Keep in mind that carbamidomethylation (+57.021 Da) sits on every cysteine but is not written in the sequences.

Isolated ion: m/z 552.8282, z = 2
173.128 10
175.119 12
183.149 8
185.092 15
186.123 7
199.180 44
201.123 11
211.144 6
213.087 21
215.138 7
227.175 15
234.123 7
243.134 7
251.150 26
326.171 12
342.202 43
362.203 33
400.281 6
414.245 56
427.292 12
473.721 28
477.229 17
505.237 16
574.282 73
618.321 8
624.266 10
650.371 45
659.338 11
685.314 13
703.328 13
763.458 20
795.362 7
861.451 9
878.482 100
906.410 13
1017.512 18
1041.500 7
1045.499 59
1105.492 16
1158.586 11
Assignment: LLDIVHPAAR (99%)
Elemental formula: C50H85N15O13
Precursor error: -3.0 ppm
Intensity explained: 40%
Cleavages seen: 5 of 9
Source protein: T-complex protein 1 subunit eta (A0A3Q0KPW4)
Protein's organism: Schistosoma mansoni
Assignments: y(1) 175.119 | a(2) 199.180 | b(2) 227.175 | b(3) 342.202 | y(4) 414.245 | y(6) 650.371 | y(7) 763.458 | y(8)-17 861.451 | y(8) 878.482
Further peaks fit a co-eluting peptide: LHEDLSHNVLVTM(ox)EPDSGAK (4+), giving b(2) 251.150 | y(4) 362.203 | y(5) 477.229 | y(6) 574.282 | y(7) 703.328 | b(9) 1045.499 | b(10) 1158.586

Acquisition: Sample from Schistosoma mansoni. Recorded for this sample: material: esophageal fragment of adult worm; time: adult, 45 days after mouse infection. Enzyme: trypsin. MS/MS acquired on Q Exactive HF.